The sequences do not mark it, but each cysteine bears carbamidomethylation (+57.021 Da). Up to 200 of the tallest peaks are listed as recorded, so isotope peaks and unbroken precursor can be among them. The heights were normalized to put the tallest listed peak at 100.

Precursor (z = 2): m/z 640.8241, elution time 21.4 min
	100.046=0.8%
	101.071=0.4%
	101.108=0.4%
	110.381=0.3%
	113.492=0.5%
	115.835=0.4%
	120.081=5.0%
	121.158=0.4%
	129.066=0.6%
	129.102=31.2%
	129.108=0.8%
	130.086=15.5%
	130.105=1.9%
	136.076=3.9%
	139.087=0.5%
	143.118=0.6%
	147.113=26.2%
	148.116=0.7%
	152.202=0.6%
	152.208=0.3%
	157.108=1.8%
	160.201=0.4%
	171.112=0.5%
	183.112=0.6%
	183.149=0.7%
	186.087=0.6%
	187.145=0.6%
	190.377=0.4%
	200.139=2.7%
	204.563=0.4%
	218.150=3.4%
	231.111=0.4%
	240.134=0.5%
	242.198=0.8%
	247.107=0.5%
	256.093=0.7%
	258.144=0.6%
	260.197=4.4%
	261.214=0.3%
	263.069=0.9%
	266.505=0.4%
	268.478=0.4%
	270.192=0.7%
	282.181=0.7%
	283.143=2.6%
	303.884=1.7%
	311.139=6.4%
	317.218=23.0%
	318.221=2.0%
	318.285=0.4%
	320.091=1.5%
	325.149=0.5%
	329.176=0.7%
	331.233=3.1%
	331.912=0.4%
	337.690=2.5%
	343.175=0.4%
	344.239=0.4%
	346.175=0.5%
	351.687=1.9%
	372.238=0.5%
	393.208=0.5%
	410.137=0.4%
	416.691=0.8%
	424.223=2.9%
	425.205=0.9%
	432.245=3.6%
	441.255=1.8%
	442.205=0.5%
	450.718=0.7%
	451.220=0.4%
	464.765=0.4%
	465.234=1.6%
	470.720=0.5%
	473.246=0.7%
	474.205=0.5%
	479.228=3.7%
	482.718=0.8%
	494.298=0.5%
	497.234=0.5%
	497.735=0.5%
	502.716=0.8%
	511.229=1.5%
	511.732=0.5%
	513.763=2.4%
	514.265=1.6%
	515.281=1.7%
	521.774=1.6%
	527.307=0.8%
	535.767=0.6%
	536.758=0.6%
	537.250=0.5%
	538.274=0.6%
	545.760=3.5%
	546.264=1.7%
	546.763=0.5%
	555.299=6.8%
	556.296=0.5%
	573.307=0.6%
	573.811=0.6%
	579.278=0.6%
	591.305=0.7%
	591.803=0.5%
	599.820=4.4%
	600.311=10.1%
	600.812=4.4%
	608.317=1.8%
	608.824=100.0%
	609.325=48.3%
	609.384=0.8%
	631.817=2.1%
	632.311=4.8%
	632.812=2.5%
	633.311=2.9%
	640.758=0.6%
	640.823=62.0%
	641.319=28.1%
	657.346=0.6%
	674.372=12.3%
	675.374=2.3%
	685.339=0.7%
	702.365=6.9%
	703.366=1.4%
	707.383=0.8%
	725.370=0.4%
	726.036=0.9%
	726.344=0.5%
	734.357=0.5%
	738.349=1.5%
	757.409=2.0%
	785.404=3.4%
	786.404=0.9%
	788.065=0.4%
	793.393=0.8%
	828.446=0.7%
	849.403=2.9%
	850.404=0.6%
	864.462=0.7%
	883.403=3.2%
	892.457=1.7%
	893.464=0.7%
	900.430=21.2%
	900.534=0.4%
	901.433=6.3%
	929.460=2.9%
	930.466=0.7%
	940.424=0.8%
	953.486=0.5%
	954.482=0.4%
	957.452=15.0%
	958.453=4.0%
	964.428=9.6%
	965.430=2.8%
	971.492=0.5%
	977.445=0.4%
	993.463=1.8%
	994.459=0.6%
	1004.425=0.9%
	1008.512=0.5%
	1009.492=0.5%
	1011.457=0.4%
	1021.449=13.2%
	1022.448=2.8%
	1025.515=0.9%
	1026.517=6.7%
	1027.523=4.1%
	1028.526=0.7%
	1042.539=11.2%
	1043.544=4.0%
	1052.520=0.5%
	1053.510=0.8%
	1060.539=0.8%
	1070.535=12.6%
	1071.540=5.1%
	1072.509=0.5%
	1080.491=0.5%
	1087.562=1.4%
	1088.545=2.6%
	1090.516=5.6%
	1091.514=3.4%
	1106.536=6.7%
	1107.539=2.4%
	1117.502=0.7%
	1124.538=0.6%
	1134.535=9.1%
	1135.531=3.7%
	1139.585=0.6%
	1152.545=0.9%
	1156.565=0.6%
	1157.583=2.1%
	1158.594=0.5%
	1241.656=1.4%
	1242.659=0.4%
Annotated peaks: 147.113 (y1), 260.197 (y2), 317.218 (y3), 432.245 (y4), 579.278 (y5), 726.344 (y6), 1011.457 (y9), 1124.538 (y10), 270.192 (b2), 441.255 (b4), 555.299 (b5), 702.365 (b6), 351.687 (b6(2+)), 849.403 (b7), 425.205 (b7(2+)), 964.428 (b8), 482.718 (b8(2+)), 1021.449 (b9), 511.229 (b9(2+)), 1134.535 (b10), 129.102 (y1-H2O), 130.086 (y1-NH3), 515.281 (y5-CH4SO), 1060.539 (y10-CH4SO), 1106.536 (y10-H2O), 538.274 (b5-NH3), 685.339 (b6-NH3), 343.175 (b6-NH3(2+)), 785.404 (b7-CH4SO), 416.691 (b7-NH3(2+)), 900.430 (b8-CH4SO), 474.205 (b8-NH3(2+)), 957.452 (b9-CH4SO), 1004.425 (b9-NH3), 502.716 (b9-NH3(2+)), 1070.535 (b10-CH4SO), 1117.502 (b10-NH3), 242.198 (a2), 527.307 (a5), 674.372 (a6), 608.824 (precursor-CH4SO(2+)), 631.817 (precursor-H2O(2+)), 632.311 (precursor-NH3(2+)), 640.823 (precursor(2+)), 320.091 (internal M[Oxidation]DG), 410.137 (internal FM[Oxidation]D), 101.108 (immonium K), 120.081 (immonium F), 130.105 (y1-H2O 13C), 148.116 (y1 13C), 318.221 (y3 13C), 511.732 (b9(2+) 13C), 609.325 (precursor-CH4SO(2+) 13C), 632.812 (precursor-NH3(2+) 13C), 633.311 (precursor-NH3(2+) 13C2), 641.319 (precursor(2+) 13C), 675.374 (a6 13C), 703.366 (b6 13C), 786.404 (b7-CH4SO 13C), 850.404 (b7 13C), 901.433 (b8-CH4SO 13C), 958.453 (b9-CH4SO 13C), 965.430 (b8 13C), 1022.448 (b9 13C), 1071.540 (b10-CH4SO 13C), 1107.539 (y10-H2O 13C), 1135.531 (b10 13C)
Best candidate: RIGNNFM[Oxidation]DGLK
Assignment confidence: near certain
Modifications: oxidation on M7; Molecular formula: C54H89N17O17S; Calculated mass: 1279.6343 Da; Precursor mass error: -0.5 ppm; Intensity explained: 76%; Bond coverage: 9 of 10; Taxon: Homo sapiens; Precursor neutral mass: 1279.634 Da; Residues the ladder does not order: G3-N4

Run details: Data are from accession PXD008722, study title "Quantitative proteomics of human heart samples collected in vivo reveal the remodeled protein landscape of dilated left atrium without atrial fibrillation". Sample from Homo sapiens. Proteins were cut into peptides with trypsin. MS instrument: Q Exactive | fragmentation: HCD.